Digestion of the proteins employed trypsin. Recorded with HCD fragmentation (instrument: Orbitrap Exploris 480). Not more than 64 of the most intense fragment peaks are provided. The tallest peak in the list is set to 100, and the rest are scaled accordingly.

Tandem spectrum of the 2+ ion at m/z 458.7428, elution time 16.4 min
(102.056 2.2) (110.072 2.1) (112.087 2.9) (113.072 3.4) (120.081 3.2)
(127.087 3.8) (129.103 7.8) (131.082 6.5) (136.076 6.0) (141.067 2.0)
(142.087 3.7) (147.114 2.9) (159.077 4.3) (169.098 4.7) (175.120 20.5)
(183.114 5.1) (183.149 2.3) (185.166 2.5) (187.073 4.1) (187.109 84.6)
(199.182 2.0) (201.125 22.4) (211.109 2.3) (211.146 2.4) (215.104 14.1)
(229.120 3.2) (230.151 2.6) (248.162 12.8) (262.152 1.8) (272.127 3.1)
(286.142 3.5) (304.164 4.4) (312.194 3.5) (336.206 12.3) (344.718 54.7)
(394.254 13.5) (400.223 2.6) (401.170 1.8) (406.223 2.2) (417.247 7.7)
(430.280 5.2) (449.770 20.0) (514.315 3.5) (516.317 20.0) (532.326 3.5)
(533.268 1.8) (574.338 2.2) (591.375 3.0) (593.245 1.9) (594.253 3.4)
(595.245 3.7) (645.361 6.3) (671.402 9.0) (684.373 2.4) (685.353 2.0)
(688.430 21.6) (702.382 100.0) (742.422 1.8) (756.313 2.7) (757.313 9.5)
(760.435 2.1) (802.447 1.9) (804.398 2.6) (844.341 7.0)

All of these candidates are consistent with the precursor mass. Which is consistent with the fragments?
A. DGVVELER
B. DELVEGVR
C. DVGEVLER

Option: C; peptide: DVGEVLER.

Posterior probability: 0.99
Fragment assignments: {"175.120": "y1+", "304.164": "y2+", "417.247": "y3+", "516.317": "y4+", "645.361": "y5+", "702.382": "y6+", "215.104": "b2+", "272.127": "b3+", "401.170": "b4+", "400.223": "y3-NH3+", "684.373": "y6-H2O+", "685.353": "y6-NH3+", "187.109": "a2+", "159.077": "internal-GE-CO", "187.073": "internal-GE", "201.125": "internal-EV-CO", "211.109": "internal-EV-H2O", "229.120": "internal-EV", "286.142": "internal-VGE", "102.056": "Imm-E", "112.087": "Imm-R-NH3"}